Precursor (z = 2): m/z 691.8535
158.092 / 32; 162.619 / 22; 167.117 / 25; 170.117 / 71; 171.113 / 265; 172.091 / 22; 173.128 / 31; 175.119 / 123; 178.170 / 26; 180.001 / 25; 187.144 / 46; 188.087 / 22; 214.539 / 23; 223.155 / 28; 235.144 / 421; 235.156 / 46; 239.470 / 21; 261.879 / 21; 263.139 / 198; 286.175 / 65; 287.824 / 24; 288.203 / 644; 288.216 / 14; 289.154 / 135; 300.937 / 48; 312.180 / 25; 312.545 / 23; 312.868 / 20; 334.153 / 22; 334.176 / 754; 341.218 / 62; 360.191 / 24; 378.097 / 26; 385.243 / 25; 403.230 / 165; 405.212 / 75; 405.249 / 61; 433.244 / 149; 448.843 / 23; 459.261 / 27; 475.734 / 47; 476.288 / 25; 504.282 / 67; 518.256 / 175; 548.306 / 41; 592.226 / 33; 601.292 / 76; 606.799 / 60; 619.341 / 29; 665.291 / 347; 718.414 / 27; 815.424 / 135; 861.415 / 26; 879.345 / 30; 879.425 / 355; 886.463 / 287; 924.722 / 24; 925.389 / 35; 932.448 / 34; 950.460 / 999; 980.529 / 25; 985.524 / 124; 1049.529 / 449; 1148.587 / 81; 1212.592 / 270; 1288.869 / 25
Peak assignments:
* 175.119 = y1 +R
* 288.203 = y2 +I
* 403.230 = y3 +D
* 518.256 = y4 +D
* 665.291 = y5 +M(+15.99)
* 879.425 = y6 +K(+86.04)
* 950.460 = y7 +A
* 475.734 = y7++
* 1049.529 = y8 +V
* 1212.592 = y9 +Y
* 606.799 = y9++
* 171.113 = b2 +AV
* 334.176 = b3 +Y
* 433.244 = b4 +V
* 504.282 = b5 +A
* 718.414 = b6 +K(+86.04)
* 158.092 = y1-NH3
* 601.292 = y5-CH4SO
* 815.424 = y6-CH4SO
* 861.415 = y6-H2O
* 886.463 = y7-CH4SO
* 932.448 = y7-H2O
* 985.524 = y8-CH4SO
* 1148.587 = y9-CH4SO
* 405.249 = a4
* 476.288 = a5
* 235.144 = int VY-CO
* 263.139 = int VY
* 286.175 = int AK(+86.04)
* 378.097 = int M(+15.99)DD
* 385.243 = int VAK(+86.04)
* 548.306 = int YVAK(+86.04)
* 592.226 = int K(+86.04)M(+15.99)DD
Peptide matches: {"AVYVAK(+86.04)M(+15.99)DDIR": "90%"}
Calculated mass: 1381.6912 Da; Precursor mass error: +0.9 ppm; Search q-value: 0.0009; Precursor neutral mass: 1381.692 Da; Residues whose order the peaks leave open: A1-V2

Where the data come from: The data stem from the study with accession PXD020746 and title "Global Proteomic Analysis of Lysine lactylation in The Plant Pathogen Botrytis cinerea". The protein sample was treated with trypsin for digestion. The instrument was Q Exactive HF, and the fragmentation method was HCD.